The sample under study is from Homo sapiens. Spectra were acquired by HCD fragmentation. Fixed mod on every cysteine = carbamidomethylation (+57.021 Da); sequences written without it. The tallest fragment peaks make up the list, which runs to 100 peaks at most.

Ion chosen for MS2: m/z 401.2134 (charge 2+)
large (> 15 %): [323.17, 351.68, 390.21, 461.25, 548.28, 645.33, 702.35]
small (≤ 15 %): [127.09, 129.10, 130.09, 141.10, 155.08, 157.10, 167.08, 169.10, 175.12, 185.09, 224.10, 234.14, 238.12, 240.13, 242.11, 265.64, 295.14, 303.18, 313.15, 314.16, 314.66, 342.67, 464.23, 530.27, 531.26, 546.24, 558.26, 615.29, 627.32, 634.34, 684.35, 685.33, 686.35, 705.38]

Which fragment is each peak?
175.12: y1 +R; 303.18: y2 +Q; 390.21: y3 +S; 461.25: y4 +A; 548.28: y5 +S; 645.33: y6 +P; 323.17: y6++; 702.35: y7 +G; 351.68: y7++; 157.10: b2 +VG; 530.27: y5-H2O; 265.64: y5-H2O++; 314.16: y6-H2O++; 684.35: y7-H2O; 685.33: y7-NH3; 342.67: y7-H2O++; 129.10: a2; 127.09: int. GP-CO; 155.08: int. GP; 167.08: int. PS-H2O; 185.09: int. PS; 224.10: int. GPS-H2O; 242.11: int. GPS; 313.15: int. GPSA

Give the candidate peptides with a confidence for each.
VGPSASQR 99%

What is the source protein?
Ras-related protein Rab-2B (RAB2B, Q8WUD1), residues 197 to 204.